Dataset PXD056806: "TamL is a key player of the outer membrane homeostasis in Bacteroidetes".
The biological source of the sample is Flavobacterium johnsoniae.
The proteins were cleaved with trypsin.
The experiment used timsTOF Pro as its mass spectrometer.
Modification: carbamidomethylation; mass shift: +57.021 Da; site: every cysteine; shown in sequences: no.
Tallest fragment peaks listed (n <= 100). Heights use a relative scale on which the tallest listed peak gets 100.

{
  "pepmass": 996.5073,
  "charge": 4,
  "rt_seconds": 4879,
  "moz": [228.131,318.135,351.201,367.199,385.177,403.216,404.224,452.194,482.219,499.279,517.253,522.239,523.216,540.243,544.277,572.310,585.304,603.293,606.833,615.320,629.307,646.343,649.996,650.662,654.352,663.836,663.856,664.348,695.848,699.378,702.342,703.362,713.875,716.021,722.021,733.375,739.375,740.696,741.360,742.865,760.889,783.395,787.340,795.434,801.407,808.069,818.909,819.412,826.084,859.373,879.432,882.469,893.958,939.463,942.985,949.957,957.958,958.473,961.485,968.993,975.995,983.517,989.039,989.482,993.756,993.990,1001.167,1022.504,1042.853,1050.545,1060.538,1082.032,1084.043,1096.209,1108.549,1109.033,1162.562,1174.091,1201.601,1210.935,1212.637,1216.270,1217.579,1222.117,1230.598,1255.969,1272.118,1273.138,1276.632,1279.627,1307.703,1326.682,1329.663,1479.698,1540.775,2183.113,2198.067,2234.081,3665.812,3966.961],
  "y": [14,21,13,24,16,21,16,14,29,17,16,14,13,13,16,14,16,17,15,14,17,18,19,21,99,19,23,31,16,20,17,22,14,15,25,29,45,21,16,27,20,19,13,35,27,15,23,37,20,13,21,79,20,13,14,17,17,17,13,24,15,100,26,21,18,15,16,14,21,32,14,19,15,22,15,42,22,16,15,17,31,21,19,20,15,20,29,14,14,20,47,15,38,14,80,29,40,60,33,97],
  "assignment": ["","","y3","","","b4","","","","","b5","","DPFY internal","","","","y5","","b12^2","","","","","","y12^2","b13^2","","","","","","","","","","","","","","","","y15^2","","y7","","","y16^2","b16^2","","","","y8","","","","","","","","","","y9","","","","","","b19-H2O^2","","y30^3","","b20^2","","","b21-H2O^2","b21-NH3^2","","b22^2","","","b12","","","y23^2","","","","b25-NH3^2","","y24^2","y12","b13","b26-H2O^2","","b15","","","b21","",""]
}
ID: TTVTNFGLAHVANVDPFYNTALAGSNPNLTSPLSFGFK
Posterior probability: 0.90
PTMs: none | Precursor mass error: +2.5 ppm | Backbone bonds with an ion: 18 of 37 | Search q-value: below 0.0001 | Observed mass: 3982.000 Da | Residues the ladder does not order: T1-T4, F6-L8, A9-A12, F17-T20, G24-N26, P27-L29, P32-L33, S34-F35, G36-K38